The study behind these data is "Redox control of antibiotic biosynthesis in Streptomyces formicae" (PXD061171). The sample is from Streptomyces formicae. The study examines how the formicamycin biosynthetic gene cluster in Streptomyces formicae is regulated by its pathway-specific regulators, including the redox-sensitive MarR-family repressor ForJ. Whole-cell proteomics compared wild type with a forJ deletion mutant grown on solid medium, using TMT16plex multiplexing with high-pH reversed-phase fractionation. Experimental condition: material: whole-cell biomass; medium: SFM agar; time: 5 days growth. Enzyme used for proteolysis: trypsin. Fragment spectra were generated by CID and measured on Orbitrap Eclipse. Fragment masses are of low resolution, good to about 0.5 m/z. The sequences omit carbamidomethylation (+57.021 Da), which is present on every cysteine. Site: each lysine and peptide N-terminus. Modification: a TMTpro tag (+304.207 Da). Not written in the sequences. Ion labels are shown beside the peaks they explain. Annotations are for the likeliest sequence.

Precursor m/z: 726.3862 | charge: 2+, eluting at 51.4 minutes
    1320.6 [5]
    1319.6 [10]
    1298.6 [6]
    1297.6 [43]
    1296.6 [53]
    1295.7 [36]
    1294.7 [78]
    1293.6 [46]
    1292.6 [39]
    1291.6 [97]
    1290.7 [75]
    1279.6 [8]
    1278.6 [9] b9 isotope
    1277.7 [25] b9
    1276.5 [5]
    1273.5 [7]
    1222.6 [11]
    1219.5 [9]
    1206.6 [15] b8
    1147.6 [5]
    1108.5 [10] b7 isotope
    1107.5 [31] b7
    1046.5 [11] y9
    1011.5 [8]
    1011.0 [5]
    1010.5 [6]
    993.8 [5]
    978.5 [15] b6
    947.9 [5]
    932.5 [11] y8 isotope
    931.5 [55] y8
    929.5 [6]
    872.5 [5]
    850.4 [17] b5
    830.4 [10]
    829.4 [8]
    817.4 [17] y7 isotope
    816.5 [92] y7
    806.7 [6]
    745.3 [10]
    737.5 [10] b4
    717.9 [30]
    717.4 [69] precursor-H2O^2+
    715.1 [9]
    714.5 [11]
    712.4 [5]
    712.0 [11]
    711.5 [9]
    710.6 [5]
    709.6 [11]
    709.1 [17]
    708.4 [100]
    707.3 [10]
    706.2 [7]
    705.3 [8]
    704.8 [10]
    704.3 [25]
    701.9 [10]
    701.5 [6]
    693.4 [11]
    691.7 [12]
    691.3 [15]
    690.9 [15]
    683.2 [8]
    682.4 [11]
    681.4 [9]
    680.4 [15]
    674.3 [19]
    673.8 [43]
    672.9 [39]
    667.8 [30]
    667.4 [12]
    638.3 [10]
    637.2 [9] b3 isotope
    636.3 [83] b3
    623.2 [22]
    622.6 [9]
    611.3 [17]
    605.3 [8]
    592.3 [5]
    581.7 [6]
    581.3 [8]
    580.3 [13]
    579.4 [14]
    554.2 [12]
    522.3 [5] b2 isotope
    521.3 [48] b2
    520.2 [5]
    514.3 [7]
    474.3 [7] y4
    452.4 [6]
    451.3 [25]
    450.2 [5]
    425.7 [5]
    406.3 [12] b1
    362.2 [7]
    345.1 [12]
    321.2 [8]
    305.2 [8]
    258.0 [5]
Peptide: TDDTLQEVAR (prob. 99%)
Modified residues: only the fixed ones; Chemical formula: C54[13C]7H103N15[15N]2O23; Calculated mass: 1450.7588 Da; Error: -0.7 ppm; Matched intensity: 29%; Bonds covered: 9 of 9; Protein: Nuclease SbcCD subunit D (sbcD, A0A291Q144); Observed mass: 1450.758 Da; Order taken from the database: none